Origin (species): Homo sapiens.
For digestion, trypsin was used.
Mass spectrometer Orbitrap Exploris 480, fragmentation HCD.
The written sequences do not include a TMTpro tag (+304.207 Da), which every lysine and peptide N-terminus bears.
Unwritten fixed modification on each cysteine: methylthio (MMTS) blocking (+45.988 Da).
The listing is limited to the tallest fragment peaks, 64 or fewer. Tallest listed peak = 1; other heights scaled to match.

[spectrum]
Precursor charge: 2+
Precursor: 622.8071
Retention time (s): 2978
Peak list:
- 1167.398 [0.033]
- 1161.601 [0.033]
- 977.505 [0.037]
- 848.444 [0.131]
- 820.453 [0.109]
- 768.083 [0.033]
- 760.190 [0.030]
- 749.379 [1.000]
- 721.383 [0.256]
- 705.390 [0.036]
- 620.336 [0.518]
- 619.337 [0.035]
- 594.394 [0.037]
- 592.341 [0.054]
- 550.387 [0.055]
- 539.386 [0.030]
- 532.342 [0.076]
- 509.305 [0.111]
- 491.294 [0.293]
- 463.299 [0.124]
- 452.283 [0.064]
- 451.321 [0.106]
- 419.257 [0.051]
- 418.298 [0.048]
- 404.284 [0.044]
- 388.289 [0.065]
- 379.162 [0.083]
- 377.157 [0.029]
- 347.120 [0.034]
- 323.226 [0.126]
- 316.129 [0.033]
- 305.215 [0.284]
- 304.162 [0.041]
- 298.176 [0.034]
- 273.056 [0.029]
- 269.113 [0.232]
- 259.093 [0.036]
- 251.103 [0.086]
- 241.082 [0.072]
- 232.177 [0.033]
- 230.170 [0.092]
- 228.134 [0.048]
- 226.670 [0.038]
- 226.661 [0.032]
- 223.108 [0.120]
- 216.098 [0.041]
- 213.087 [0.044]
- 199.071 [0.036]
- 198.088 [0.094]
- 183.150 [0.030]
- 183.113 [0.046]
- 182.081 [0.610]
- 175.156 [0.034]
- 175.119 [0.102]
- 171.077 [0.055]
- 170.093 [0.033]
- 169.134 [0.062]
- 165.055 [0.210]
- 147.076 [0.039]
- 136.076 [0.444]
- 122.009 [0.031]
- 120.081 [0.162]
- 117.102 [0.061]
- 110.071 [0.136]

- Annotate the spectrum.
  749.38  b3
182.08  y1
620.34  b2
136.08  Y immonium
491.29  b1
305.22  cleaved tag
721.38  a3
269.11  y2
848.44  b4
463.30  a1
820.45  a4
198.09  int(QS-H2O)
251.10  y2-H2O
379.16  y3-H2O
241.08  int(EE-H2O)
592.34  a2
228.13  int(VQ)
216.10  int(QS)
259.09  int(EE)

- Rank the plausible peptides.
  WEEVQSY (high, 98%)

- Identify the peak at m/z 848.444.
  The ion b4 accounts for m/z 848.444: the first 4 residues (WEEV), charge 1+.